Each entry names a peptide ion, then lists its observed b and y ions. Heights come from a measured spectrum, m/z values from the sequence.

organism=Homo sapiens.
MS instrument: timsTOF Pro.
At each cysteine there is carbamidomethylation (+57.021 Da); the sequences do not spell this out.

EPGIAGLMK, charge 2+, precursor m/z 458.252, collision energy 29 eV
278.153 0.50 (y2)
391.237 0.38 (y3)
448.259 0.56 (y4)
519.296 0.46 (y5)
632.380 0.09 (y6)
689.401 1.00 (y7)
786.454 0.29 (y8)

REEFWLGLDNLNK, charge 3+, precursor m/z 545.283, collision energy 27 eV
415.194 0.12 (b3)
562.262 0.62 (b4)
603.310 0.25 (y5)
716.394 0.48 (y6)
739.370 0.39 (y12(2+))
748.341 0.57 (b5)
773.415 1.00 (y7)
861.425 0.54 (b6)
886.499 0.52 (y8)
918.447 0.43 (b7)

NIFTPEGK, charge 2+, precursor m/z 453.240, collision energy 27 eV
333.177 0.82 (y3)
430.230 1.00 (y4)
531.277 0.23 (y5)
678.346 0.48 (y6)
759.367 0.29 (b7)
791.430 0.40 (y7)

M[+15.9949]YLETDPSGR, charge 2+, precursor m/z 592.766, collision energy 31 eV
311.106 0.99 (b2)
416.225 0.81 (y4)
424.190 0.52 (b3)
531.252 1.00 (y5)
553.233 0.21 (b4)
632.300 0.77 (y6)
761.342 0.42 (y7)
874.427 0.88 (y8)

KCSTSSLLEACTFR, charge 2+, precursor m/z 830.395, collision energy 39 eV
289.133 0.61 (b2)
423.235 0.66 (y3)
564.245 0.47 (b5)
583.266 0.53 (y4)
651.277 0.27 (b6)
654.303 0.56 (y5)
764.361 1.00 (b7)
783.345 0.38 (y6)
877.445 0.31 (b8)
896.429 0.15 (y7)
1006.487 0.32 (b9)
1009.514 0.18 (y8)
1077.525 0.28 (b10)
1183.578 0.50 (y10)
1284.625 0.35 (y11)
1371.657 0.49 (y12)
1531.688 0.15 (y13)

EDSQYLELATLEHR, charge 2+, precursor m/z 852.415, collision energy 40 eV
245.077 0.53 (b2)
441.220 0.30 (y3)
460.167 0.43 (b4)
554.305 1.00 (y4)
623.231 0.60 (b5)
655.352 0.50 (y5)
726.389 0.48 (y6)
736.315 0.66 (b6)
839.473 0.45 (y7)
865.357 0.27 (b7)
968.516 0.45 (y8)
978.441 0.38 (b8)
1081.600 0.65 (y9)
1150.526 0.26 (b10)
1244.663 0.29 (y10)
1372.722 0.37 (y11)